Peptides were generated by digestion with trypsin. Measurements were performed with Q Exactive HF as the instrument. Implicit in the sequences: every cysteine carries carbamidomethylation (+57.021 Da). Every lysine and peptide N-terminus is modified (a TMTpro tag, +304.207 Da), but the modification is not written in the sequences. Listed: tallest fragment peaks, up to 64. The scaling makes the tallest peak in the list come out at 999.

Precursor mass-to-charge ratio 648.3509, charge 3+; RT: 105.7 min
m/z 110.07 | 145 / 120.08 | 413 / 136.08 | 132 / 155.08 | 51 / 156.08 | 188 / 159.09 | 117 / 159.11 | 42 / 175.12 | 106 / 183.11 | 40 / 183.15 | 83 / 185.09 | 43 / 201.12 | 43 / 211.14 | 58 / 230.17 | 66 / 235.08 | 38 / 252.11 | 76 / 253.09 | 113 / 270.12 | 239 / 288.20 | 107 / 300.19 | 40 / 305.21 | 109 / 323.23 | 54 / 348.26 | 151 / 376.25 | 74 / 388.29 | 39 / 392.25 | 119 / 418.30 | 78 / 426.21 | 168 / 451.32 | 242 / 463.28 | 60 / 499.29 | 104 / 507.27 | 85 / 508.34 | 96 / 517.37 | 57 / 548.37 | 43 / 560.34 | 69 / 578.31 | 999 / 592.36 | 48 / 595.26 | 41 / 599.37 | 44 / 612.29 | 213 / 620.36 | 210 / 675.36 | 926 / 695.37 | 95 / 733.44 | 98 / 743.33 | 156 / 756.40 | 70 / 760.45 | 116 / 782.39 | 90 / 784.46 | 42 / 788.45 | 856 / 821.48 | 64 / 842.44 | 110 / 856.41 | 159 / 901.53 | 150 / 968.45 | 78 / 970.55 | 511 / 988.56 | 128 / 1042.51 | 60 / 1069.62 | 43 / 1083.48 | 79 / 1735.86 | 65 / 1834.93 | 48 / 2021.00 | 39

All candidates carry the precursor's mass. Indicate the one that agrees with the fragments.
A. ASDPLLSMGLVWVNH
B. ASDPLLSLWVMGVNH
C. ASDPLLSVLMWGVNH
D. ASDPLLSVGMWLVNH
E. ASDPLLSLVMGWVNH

Choose C, ASDPLLSVLMWGVNH. Ion types: b and y; matched: 10 for A, 11 for B, 14 for C, 11 for D and 12 for E.

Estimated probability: 0.99
Peak labels:
y1	156.08
y2	270.12
y4	426.21
y5	612.29
y6	743.33
y7	856.41
y9	1042.51
b1	376.25
b2	463.28
b3	578.31
b4	675.36
b5	788.45
b6	901.53
b7	988.56
y2-18	252.11
y2-17	253.09
y5-17	595.26
b7-18	970.55
b8-18	1069.62
a1	348.26
a5	760.45
int. LS-18	183.11
int. PL-28	183.15
int. LS	201.12
int. PL	211.14
int. LSV	300.19
H immonium	110.07
W immonium	159.09
tag ion	305.21